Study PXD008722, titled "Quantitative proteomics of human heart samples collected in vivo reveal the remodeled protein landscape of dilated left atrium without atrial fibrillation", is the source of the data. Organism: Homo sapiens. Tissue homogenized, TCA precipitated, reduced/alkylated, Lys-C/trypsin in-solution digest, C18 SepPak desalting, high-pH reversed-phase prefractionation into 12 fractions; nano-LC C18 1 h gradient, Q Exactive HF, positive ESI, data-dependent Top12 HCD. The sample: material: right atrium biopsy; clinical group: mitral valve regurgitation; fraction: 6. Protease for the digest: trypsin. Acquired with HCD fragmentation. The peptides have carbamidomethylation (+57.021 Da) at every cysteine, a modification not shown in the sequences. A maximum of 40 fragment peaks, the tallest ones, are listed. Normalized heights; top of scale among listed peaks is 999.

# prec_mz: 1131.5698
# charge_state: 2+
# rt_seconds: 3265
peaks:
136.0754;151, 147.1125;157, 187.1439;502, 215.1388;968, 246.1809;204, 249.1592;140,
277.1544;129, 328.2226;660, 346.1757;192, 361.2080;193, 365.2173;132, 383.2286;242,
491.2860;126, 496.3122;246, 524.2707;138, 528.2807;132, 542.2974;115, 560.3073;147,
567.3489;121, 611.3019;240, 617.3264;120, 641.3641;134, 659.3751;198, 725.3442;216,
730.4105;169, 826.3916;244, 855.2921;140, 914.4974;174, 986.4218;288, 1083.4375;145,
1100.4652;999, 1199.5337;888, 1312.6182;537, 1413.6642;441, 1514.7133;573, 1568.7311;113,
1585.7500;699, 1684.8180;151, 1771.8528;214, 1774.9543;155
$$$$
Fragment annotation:
immonium Y 136.0754
y1 147.1125
a2 187.1439
b2 215.1388
y2 246.1809
internal-LY-CO 249.1592
internal-LY 277.1544
b3 328.2226
y3 361.2080
b4 491.2860
y4 524.2707
b5-H2O 560.3073
y5 611.3019
b6-H2O 659.3751
y6 725.3442
b7-H2O 730.4105
y7 826.3916
y8 986.4218
y9-NH3 1083.4375
y9 1100.4652
y10 1199.5337
y11 1312.6182
y12 1413.6642
y13 1514.7133
y14-NH3 1568.7311
y14 1585.7500
y15 1684.8180
y16 1771.8528
Peptide call: TILYSVATTLVNCTNSYDVK [almost certain]
Error: +0.0 ppm | Share of listed intensity explained: 83% | Cleavages seen: 18 of 19 | Residues whose order the peaks leave open: T1-I2